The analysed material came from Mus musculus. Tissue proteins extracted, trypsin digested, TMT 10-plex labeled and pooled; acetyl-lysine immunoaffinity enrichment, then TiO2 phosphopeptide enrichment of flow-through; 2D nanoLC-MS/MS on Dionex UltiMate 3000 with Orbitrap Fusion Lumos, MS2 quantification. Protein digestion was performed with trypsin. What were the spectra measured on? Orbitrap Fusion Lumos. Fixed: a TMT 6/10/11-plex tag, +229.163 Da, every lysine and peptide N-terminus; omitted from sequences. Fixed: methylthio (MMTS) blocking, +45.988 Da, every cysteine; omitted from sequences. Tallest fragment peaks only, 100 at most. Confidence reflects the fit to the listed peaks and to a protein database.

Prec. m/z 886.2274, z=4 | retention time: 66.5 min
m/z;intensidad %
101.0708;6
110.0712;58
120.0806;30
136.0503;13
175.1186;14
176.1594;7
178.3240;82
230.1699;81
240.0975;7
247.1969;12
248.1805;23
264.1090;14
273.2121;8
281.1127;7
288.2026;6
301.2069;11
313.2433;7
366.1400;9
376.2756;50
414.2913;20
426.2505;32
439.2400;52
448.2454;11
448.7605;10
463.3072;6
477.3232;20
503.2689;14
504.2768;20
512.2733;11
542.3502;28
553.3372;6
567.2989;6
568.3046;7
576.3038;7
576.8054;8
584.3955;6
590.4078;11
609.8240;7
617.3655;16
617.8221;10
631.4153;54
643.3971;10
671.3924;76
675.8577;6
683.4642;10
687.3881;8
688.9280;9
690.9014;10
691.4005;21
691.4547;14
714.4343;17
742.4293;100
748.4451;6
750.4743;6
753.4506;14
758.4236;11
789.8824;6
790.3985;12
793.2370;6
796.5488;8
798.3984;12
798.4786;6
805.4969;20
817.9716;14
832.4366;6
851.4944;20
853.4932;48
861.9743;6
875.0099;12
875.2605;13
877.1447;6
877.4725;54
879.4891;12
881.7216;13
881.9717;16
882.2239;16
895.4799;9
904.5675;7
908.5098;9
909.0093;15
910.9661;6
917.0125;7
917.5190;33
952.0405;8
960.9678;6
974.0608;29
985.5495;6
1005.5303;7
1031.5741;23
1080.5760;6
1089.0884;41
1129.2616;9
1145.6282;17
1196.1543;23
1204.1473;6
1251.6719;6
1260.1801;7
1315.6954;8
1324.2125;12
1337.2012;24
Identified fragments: y1 = 376.2756, y2 = 477.3232, y3 = 590.4078, y4 = 691.4547, y5 = 805.4969, y6 = 904.5675, y7++ = 631.4153, y8++ = 688.9280, y9++ = 753.4506, y10++ = 817.9716, y11++ = 853.4932, y12++ = 917.5190, y13++ = 974.0608, y14++ = 1031.5741, y15++ = 1089.0884, y16++ = 1145.6282, y17++ = 1196.1543, y18++ = 1260.1801, y19++ = 1324.2125, b1 = 301.2069, b2 = 414.2913, b3 = 542.3502, b4 = 671.3924, b5 = 742.4293, b6 = 895.4799, b6++ = 448.2454, b7++ = 512.2733, b8++ = 576.3038, b12++ = 798.3984, y12-H2O++ = 908.5098, y12-NH3++ = 909.0093, y15-NH3++ = 1080.5760, y18-NH3++ = 1251.6719, y19-NH3++ = 1315.6954, b6-H2O = 877.4725, b6-H2O++ = 439.2400, b7-H2O = 1005.5303, b7-H2O++ = 503.2689, b8-H2O++ = 567.2989, b9-H2O++ = 617.8221, b12-NH3++ = 789.8824, a1 = 273.2121, a4 = 643.3971, a5 = 714.4343, precursor-H2O++++ = 881.7216, precursor-NH3++++ = 881.9717, imm(Q) = 101.0708, imm(H) = 110.0712, cleaved tag = 230.1699, b8++ 13C = 576.8054, precursor-NH3++++ 13C = 882.2239
Peptide call: ALQEAH[Oxidation]QQTLDDLQAEEDKVNTLTK
Chance of being right: 0.75
Precursor neutral mass: 3540.880 Da